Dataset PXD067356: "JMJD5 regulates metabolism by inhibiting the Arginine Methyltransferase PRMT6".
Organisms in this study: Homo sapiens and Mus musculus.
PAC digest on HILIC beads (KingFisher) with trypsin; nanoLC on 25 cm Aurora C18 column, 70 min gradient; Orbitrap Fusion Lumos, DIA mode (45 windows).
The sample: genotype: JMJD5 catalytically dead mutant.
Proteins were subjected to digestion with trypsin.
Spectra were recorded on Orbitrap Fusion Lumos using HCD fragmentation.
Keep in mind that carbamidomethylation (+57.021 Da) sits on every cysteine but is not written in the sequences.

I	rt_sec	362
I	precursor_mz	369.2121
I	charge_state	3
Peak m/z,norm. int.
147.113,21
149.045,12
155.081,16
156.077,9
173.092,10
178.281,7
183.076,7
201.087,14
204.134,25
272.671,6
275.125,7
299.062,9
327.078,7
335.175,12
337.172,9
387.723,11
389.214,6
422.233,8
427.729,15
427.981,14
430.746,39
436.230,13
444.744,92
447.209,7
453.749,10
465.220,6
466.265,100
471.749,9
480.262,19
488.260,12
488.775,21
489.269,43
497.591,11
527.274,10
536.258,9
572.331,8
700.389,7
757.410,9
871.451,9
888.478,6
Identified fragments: {"147.113": "y1 +K", "389.214": "y4 +GNA", "387.723": "b6++", "888.478": "b7 +N", "444.744": "b7++", "480.262": "b8++ +A", "488.260": "y8-NH3++", "572.331": "b4-NH3", "700.389": "b5-NH3", "757.410": "b6-NH3", "871.451": "b7-NH3", "436.230": "b7-NH3++", "471.749": "b8-NH3++"}
Candidates:
1. LRRYQGNAK [confident, 99%]
Modified residues: none | Elemental formula: C47H80N18O13 | Calculated monoisotopic mass: 1104.6152 Da | Precursor mass error: -0.7 ppm | Bonds covered: 4 of 8